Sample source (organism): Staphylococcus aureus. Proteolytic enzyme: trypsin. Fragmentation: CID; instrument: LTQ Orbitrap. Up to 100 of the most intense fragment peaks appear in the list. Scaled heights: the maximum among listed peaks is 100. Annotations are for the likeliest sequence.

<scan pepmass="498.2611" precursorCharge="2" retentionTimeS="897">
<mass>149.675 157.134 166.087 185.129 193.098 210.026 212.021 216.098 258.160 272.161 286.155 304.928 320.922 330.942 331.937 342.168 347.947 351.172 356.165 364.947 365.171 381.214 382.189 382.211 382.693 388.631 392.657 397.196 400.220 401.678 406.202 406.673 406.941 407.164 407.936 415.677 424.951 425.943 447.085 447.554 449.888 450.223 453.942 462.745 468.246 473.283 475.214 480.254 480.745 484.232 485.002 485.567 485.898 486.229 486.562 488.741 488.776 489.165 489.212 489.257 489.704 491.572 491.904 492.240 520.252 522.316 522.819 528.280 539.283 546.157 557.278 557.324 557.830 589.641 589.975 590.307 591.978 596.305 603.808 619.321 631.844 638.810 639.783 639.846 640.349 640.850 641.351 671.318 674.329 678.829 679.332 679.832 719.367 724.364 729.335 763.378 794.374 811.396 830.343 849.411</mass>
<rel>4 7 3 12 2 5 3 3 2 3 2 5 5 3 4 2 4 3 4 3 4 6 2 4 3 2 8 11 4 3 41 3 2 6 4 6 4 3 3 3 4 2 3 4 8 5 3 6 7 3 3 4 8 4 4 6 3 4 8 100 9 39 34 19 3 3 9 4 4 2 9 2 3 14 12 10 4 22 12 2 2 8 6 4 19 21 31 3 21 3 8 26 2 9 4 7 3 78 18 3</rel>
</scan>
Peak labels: 381.21 is y3 +SFK, 468.25 is y4 +S, 539.28 is y5 +A, 596.31 is y6 +G, 724.36 is y7 +Q, 811.40 is y8 +S, 406.20 is y8++, 462.75 is y9++ +L, 185.13 is b2 +AL, 272.16 is b3 +S, 400.22 is b4 +Q, 528.28 is b6 +GA, 849.41 is b9 +SSF, 794.37 is y8-NH3, 397.20 is y8-H2O++, 382.21 is b4-H2O, 157.13 is a2, 489.26 is precursor-H2O++, 216.10 is GAS internal
Best candidate: ALSQGASSFK
Posterior probability: 99%
Modified residues: none
Molecular formula: C43H70N12O15
Precursor mass error: -0.7 ppm
Intensity explained: 37%
Backbone bonds with an ion: 8 of 9
From protein: Carbamoyl phosphate synthase small chain (carA, P63729)
Location: 255-264
Organism: Staphylococcus aureus
Precursor neutral mass: 994.508 Da